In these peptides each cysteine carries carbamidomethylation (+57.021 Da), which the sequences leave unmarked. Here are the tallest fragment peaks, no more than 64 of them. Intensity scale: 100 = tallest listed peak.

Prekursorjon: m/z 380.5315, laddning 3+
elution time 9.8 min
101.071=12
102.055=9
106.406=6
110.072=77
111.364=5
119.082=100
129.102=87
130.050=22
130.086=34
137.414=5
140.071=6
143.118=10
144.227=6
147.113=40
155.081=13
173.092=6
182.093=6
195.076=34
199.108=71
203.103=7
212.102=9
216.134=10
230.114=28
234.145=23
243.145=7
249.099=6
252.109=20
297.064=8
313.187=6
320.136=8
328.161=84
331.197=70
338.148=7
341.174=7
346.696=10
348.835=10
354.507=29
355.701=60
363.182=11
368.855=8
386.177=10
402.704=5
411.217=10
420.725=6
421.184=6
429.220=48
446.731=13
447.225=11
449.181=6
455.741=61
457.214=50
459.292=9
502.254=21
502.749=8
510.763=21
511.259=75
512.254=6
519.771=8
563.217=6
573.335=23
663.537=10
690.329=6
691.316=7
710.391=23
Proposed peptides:
  TQAEHNKPSK | 0.99
Modifications: none
Error: -0.4 ppm
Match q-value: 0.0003
Neutral mass: 1138.573 Da
Assigned peaks:
mz,ion
129.102,y1-H2O
110.072,imm. H
511.259,y9-NH3++
331.197,y3
455.741,y8++
355.701,y6++
147.113,y1
130.086,y1-NH3
230.114,b2
234.145,y2
710.391,y6
573.335,y5
510.763,y9-H2O++
252.109,int HN
446.731,y8-H2O++
101.071,imm. Q
447.225,y8-NH3++
411.217,y7-H2O++
346.696,y6-H2O++
216.134,y2-H2O
212.102,b2-H2O
459.292,y4
102.055,imm. E
519.771,y9++
320.136,int AEH-H2O
338.148,int AEH
243.145,int NK
313.187,y3-H2O

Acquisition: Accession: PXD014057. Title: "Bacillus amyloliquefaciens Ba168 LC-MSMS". Organism: Bacillus amyloliquefaciens. Recorded for this sample: strain: Ba168 (CGMCC 6462); material: culture supernatant proteins; medium: inorganic nitrogen medium (glucose, ammonium sulfate); time: 72 h; extract: ammonium sulfate precipitate, tryptic digest. Digestion of the proteins employed trypsin. The peptides were measured on Q Exactive.